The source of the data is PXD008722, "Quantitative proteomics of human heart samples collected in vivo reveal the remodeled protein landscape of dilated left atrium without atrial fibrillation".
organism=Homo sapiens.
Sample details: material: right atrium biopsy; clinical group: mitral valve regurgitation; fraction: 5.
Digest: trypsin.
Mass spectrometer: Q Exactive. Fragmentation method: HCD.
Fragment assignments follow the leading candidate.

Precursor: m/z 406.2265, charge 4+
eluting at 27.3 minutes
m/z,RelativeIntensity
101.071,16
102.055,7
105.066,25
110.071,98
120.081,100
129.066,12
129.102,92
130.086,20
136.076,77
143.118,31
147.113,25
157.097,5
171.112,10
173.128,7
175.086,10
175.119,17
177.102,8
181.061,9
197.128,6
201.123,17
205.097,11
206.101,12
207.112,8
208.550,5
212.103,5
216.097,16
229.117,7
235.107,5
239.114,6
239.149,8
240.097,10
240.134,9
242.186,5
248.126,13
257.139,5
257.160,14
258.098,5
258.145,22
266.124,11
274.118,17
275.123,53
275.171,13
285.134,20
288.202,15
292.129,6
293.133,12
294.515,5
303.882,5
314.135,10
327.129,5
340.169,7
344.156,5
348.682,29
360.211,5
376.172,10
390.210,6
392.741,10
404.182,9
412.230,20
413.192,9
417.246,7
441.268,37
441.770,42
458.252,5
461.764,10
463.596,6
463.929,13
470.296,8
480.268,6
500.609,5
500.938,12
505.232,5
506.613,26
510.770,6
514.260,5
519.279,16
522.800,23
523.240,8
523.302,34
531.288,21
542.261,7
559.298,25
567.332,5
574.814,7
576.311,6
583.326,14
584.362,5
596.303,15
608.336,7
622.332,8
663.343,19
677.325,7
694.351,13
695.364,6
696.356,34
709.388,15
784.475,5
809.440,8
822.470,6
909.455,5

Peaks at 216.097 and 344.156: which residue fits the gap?
Measured gap 128.059 versus residue mass 128.059: a match to glutamine (Q).

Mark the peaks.
m/z 147.113: y1 +K
m/z 275.171: y2 +Q
m/z 412.230: y3 +H
m/z 559.298: y4 +F
m/z 696.356: y5 +H
m/z 348.682: y5 2+
m/z 809.440: y6 +I
m/z 461.764: y7 2+ +L
m/z 519.279: y8 2+ +D
m/z 583.326: y9 2+ +K
m/z 216.097: b2 +SQ
m/z 344.156: b3 +Q
m/z 129.102: y1-H2O
m/z 130.086: y1-NH3
m/z 257.160: y2-H2O
m/z 258.145: y2-NH3
m/z 340.169: y5-NH3 2+
m/z 510.770: y8-NH3 2+
m/z 574.814: y9-NH3 2+
m/z 327.129: b3-NH3
m/z 413.192: int(FHQ)
m/z 470.296: int(LKDL)
m/z 101.071: imm Q
m/z 110.071: imm H
m/z 120.081: imm F

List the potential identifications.
1) SQQLKDLIHFHQK 99%

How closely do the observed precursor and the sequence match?
Taking 406.2257 as the calculated m/z, the error equals +2.0 ppm.

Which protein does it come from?
Coiled-coil domain-containing protein 141 (CCDC141, Q6ZP82), residues 762 to 774.

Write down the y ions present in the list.
y1, y2, y3, y4, y5, y6, y7, y8 and y9.

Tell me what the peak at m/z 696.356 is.
Assignment for m/z 696.356: y5, i.e. the last 5 residues (HFHQK), charge 1+.